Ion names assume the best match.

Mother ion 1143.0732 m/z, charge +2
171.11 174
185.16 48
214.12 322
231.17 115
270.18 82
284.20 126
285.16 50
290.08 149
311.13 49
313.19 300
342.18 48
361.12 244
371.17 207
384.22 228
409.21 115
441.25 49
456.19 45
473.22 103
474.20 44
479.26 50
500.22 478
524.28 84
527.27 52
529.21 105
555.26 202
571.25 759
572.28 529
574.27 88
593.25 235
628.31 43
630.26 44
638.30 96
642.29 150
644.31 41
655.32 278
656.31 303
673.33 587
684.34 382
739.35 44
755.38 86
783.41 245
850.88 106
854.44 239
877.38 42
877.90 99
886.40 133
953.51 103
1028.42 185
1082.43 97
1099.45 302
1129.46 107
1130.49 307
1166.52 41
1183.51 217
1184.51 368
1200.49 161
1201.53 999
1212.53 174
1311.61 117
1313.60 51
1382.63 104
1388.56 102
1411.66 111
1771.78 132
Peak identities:
int(VA): 171.11
b2: 214.12
y2: 231.17
int(VAV): 270.18
y3-H2O: 284.20
int(NVA): 285.16
int(C[Carbamidomethyl]E): 290.08
b3: 313.19
int(NVAG): 342.18
int(DNM): 361.12
int(PLC[Carbamidomethyl]): 371.17
b4: 384.22
b5: 441.25
int(LC[Carbamidomethyl]EA): 474.20
int(PLC[Carbamidomethyl]E): 500.22
b6-NH3: 555.26
int(PLC[Carbamidomethyl]EA): 571.25
b6: 572.28
b7-H2O: 655.32
b7: 673.33
int(PLC[Carbamidomethyl]EAI): 684.34
b11: 1130.49
b12-H2O: 1183.51
b12-NH3: 1184.51
b12: 1201.53
b14: 1411.66
b17: 1771.78
Proposed peptide: VNVAGMTPDNMAPLC[Carbamidomethyl]EAIVAVL
Estimated probability: 99%
Lower-ranked matches: none
Monoisotopic mass: 2284.1265 Da
Error: +2.3 ppm
Protein match: Aspartate aminotransferase (aspC, P00509)
Neutral mass: 2284.132 Da
Residues the ladder does not order: V1-N2, P8-M11, P13-L14, C15-A17, I18-A20, V21-L22

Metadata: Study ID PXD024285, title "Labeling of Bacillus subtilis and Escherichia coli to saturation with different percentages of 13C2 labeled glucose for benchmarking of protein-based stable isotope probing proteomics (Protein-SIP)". Species in the dataset: Escherichia coli and Bacillus subtilis subsp. subtilis 6051-HGW. Recorded for this sample: strain: K12; material: cells; medium: M9 minimal medium with glucose; treatment: glucose-2-13C labeling; dose: 0% 13C2 glucose (natural abundance). The peptides come from proteins digested with trypsin. Mass spectrometer Q Exactive Plus, fragmentation HCD.